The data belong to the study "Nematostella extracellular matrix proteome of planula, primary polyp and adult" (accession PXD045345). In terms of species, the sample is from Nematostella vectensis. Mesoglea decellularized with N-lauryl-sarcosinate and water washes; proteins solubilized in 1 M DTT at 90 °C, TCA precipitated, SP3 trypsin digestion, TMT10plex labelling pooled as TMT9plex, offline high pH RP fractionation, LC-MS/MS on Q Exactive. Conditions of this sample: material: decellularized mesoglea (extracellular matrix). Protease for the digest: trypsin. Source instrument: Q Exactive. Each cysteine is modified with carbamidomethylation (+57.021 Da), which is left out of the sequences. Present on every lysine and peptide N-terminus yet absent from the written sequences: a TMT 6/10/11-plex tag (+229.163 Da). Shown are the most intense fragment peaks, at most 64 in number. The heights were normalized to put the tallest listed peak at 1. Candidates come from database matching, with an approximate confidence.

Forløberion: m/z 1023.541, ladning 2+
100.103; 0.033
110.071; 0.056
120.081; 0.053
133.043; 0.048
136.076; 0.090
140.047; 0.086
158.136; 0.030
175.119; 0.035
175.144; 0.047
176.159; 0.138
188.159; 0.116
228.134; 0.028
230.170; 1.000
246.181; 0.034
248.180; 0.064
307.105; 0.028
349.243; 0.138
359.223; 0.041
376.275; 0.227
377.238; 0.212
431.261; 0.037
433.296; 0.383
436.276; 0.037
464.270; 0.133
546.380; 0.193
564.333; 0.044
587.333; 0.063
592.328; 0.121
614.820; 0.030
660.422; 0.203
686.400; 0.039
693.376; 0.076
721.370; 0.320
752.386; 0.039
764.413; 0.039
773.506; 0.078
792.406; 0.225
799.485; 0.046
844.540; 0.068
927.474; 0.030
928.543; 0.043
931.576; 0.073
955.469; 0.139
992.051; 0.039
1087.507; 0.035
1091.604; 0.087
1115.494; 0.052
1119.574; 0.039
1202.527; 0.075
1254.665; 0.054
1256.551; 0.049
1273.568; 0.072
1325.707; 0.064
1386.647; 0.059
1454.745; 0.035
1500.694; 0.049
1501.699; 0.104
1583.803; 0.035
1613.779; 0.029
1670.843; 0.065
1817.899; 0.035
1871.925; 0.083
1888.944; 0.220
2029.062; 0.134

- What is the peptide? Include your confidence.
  {"FSQEAYCSALNLGK": "99%"}

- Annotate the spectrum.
  230.170 [cleaved tag], 433.296 [y2], 721.370 [b4], 376.275 [y1], 792.406 [b5], 377.238 [b1], 660.422 [y4], 546.380 [y3], 955.469 [b6], 349.243 [a1], 464.270 [b2], 592.328 [b3], 136.076 [immonium Y], 1091.604 [y8], 773.506 [y5], 693.376 [a4], 1202.527 [b8], 931.576 [y7], 1273.568 [b9], 844.540 [y6], 1325.707 [y10], 1386.647 [b10], 1254.665 [y9], 120.081 [immonium F], 1115.494 [b7], 1500.694 [b11], 1256.551 [b9-NH3], 133.043 [immonium C(cam)], 564.333 [a3], 764.413 [a5], 436.276 [a2], 1087.507 [a7], 1454.745 [y11], 927.474 [a6], 1613.779 [b12], 228.134 [internal LN]

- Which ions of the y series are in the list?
  y1, y2, y3, y4, y5, y6, y7, y8, y9, y10 and y11.